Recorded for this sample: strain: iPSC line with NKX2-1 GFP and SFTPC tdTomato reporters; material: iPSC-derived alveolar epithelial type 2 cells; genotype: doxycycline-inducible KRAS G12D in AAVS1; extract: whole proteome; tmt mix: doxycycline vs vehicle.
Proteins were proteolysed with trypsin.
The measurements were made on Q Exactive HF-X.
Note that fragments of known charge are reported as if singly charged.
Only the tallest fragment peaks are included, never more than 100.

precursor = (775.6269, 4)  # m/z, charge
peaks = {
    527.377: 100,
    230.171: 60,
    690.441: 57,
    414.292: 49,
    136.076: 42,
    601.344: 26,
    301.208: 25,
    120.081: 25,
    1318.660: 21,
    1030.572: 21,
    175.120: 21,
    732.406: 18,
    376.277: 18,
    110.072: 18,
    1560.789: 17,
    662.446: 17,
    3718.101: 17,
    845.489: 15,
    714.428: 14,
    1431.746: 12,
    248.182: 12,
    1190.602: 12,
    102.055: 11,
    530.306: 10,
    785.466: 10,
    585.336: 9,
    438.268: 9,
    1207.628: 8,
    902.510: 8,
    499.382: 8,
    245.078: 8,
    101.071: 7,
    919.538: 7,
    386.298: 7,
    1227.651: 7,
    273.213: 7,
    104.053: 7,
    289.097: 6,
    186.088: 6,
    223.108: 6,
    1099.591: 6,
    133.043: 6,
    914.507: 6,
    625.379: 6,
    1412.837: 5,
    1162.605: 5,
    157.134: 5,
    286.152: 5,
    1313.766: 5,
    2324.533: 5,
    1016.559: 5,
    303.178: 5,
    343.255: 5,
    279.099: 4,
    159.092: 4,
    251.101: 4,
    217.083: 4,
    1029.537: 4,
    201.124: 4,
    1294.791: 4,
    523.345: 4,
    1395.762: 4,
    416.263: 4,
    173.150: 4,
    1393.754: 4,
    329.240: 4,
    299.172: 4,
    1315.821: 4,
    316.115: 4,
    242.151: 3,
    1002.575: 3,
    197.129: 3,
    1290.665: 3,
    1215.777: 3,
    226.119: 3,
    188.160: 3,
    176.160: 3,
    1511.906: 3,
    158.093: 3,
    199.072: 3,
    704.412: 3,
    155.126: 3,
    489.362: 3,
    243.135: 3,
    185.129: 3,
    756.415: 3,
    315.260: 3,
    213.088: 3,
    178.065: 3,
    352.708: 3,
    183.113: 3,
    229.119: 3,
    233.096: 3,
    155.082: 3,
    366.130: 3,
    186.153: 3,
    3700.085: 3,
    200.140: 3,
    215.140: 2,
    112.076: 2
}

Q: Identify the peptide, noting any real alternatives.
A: (tmt)-AHFFLGQC(cam)QLEMESYDEAIANLQR, probability 99%

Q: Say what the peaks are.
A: 175.120 y1+, 303.178 y2+, 416.263 y3+, 530.306 y4+, 601.344 y5+, 714.428 y6+, 785.466 y7+, 914.507 y8+, 1029.537 y9+, 301.208 b1+, 438.268 b2+, 585.336 b3+, 732.406 b4+, 845.489 b5+, 902.510 b6+, 1030.572 b7+, 1190.602 b8+, 1318.660 b9+, 1431.746 b10+, 1560.789 b11+, 158.093 y1-NH3+, 286.152 y2-NH3+, 273.213 a1+, 704.412 a4+, 1002.575 a7+, 1162.605 a8+, 1290.665 a9+, 299.172 internal-LGQ, 316.115 internal-DEA, 366.130 internal-SYD, 101.071 Q immonium, 102.055 E immonium, 104.053 M immonium, 110.072 H immonium, 120.081 F immonium, 133.043 C(cam) immonium, 136.076 Y immonium, 230.171 intact tag

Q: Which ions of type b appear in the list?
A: b1, b2, b3, b4, b5, b6, b7, b8, b9, b10 and b11.

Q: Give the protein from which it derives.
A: E3 ubiquitin-protein ligase CHIP (STUB1, Q9UNE7), residues 96 to 119.

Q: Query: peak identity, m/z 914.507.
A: The m/z 914.507 peak is y8+, meaning the last 8 residues (EAIANLQR), charge 1+.